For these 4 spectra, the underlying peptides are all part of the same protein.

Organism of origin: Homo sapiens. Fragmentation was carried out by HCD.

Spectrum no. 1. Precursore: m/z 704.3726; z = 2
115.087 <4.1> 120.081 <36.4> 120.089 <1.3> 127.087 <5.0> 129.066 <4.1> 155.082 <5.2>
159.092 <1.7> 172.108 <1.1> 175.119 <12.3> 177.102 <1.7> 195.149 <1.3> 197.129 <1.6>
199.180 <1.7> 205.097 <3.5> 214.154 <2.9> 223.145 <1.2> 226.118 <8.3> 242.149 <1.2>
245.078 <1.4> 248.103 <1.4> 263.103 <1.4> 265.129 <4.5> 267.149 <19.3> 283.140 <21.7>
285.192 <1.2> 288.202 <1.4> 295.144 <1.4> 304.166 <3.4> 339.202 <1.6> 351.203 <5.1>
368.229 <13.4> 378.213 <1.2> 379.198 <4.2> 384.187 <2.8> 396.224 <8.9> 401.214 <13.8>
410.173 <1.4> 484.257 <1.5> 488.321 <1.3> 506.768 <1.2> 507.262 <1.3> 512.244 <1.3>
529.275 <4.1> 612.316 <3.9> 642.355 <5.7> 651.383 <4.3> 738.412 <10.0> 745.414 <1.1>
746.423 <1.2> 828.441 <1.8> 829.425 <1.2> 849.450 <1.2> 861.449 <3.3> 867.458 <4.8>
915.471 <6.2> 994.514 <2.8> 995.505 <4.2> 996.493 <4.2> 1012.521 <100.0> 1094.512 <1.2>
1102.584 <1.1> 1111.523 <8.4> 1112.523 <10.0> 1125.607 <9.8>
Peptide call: GPQLPSWLQPER (prob. 99%)
Ions assigned: {"y8": 1012.521, "b3": 283.140, "y3": 401.214, "a4": 368.229, "y1": 175.119, "y9": 1125.607, "b4": 396.224, "int PQ": 226.118, "y7": 915.471, "y5": 642.355, "b2": 155.082, "a2": 127.087, "b3-H2O": 265.129, "b4-NH3": 379.198, "y4": 529.275, "int PSWLQ": 612.316, "int QL-CO": 214.154, "y3-NH3": 384.187, "y8-H2O": 994.514, "y6": 828.441, "immonium W": 159.092, "int PQL": 339.202, "int LPSW": 484.257, "y4-NH3": 512.244, "int QL": 242.149, "y8^2+": 506.768, "b4-H2O": 378.213}

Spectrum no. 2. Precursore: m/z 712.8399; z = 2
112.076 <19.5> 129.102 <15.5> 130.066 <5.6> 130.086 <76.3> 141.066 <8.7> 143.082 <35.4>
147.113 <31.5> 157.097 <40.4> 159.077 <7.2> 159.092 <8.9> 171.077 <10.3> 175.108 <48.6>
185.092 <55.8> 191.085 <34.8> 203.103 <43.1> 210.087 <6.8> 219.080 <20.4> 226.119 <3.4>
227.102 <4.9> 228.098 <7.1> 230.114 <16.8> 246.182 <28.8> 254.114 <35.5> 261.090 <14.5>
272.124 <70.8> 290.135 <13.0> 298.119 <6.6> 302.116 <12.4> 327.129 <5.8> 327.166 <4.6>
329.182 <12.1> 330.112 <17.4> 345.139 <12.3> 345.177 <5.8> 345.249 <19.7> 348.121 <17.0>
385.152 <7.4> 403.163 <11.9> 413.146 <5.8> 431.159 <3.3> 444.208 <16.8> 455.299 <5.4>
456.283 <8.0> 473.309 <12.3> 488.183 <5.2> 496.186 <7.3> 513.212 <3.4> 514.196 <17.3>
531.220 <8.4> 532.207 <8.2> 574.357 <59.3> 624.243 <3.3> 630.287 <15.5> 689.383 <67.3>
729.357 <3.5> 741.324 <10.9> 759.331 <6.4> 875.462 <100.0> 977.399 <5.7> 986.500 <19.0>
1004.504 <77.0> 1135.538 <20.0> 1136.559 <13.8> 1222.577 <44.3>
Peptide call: TTSMEWDTQVVK (prob. 99%)
Ions assigned: {"y7": 875.462, "y8": 1004.504, "y1-NH3": 130.086, "b3-H2O": 272.124, "y6": 689.383, "y5": 574.357, "b2-H2O": 185.092, "a2": 175.108, "y10": 1222.577, "b2": 203.103, "int SM-CO": 191.085, "y1": 147.113, "y2": 246.182, "int SM": 219.080, "y9": 1135.538, "y3": 345.249, "y8-H2O": 986.500, "int SME-H2O": 330.112, "int SME": 348.121, "int DTQV": 444.208, "int TQ": 230.114, "y1-H2O": 129.102, "int ME": 261.090, "b3": 290.135, "int WD": 302.116, "y4": 473.309, "int DTQ": 345.139, "int TQV": 329.182, "b4-H2O": 403.163, "immonium W": 159.092, "int WDTQ": 531.220, "b5-H2O": 532.207, "y4-NH3": 456.283, "int DTQ-H2O": 327.129, "int EWD-H2O": 413.146, "y4-H2O": 455.299, "int EWD": 431.159}

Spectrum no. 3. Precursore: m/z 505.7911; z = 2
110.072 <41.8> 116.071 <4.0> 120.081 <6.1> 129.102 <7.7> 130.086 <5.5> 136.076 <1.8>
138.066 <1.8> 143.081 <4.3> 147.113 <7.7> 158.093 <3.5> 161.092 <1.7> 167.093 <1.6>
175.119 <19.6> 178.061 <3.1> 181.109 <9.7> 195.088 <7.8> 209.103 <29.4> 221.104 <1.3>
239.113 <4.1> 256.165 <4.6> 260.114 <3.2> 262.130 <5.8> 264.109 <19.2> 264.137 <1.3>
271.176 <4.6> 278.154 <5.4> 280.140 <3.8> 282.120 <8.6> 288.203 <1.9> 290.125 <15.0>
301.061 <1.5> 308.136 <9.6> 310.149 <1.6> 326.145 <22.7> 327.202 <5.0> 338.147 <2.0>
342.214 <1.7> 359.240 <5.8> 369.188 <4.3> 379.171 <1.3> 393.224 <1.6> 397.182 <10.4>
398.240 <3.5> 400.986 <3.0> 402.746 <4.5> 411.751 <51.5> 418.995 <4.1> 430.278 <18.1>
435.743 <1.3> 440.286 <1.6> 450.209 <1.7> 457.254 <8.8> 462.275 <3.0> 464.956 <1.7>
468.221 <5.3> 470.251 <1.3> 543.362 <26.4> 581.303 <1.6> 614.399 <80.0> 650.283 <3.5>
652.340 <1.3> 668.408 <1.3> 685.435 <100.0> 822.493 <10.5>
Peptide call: STHAALAALR (prob. 99%)
Ions assigned: {"y7": 685.435, "y6": 614.399, "y8^2+": 411.751, "immonium H": 110.072, "int HA": 209.103, "y5": 543.362, "b3": 326.145, "y1": 175.119, "y4": 430.278, "y8": 822.493, "b4": 397.182, "int HA-CO": 181.109, "b3-H2O": 308.136, "y3": 359.240, "b5": 468.221, "int AALA": 327.202, "int AAL": 256.165, "y2-NH3": 271.176, "int AA": 143.081, "a4": 369.188, "int TH": 239.113, "int HAA": 280.140, "y1-NH3": 158.093, "y9^2+": 462.275, "y2": 288.203, "a2": 161.092, "y3-NH3": 342.214, "b5-H2O": 450.209, "b6": 581.303, "int THA": 310.149, "int HAAL": 393.224, "b7": 652.340, "int TH-H2O": 221.104, "y7-NH3": 668.408, "b4-H2O": 379.171}

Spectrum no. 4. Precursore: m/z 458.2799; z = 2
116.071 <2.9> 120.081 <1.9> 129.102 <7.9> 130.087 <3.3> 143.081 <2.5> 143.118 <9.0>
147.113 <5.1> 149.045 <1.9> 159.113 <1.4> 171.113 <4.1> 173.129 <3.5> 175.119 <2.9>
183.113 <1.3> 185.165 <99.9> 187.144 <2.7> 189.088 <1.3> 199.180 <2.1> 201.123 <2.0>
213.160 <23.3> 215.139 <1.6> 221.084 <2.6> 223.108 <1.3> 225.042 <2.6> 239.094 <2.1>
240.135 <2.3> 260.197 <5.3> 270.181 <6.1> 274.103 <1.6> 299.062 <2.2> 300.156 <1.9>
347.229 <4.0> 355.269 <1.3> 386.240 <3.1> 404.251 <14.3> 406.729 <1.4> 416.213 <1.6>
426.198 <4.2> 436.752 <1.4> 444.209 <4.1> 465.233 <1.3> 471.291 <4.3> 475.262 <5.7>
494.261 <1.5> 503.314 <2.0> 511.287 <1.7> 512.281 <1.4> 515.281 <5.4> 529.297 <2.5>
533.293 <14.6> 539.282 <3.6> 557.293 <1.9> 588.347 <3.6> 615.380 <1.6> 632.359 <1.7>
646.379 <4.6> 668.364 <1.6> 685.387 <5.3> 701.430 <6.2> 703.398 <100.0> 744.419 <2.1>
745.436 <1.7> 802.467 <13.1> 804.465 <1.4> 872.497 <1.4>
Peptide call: LVGIEGSLK (prob. 99%)
Ions assigned: {"y7": 703.398, "a2": 185.165, "b2": 213.160, "y5": 533.293, "y4": 404.251, "y8": 802.467, "int GI-CO": 143.118, "y1-H2O": 129.102, "b3": 270.181, "y5-H2O": 515.281, "y2": 260.197, "y7-H2O": 685.387, "y1": 147.113, "y6": 646.379, "int GI": 171.113, "y3": 347.229, "int SL-CO": 173.129, "y1-NH3": 130.087, "y4-H2O": 386.240, "int SL": 201.123, "int GIE": 300.156, "int EGS": 274.103, "int SL-H2O": 183.113}

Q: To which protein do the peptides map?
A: Protein Mis18-beta (OIP5, O43482).

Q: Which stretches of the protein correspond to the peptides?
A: TTSMEWDTQVVK (34-45), GPQLPSWLQPER (63-74), LVGIEGSLK (120-128), STHAALAALR (150-159).

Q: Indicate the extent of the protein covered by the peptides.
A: 43 of 229 residues, which is 19%.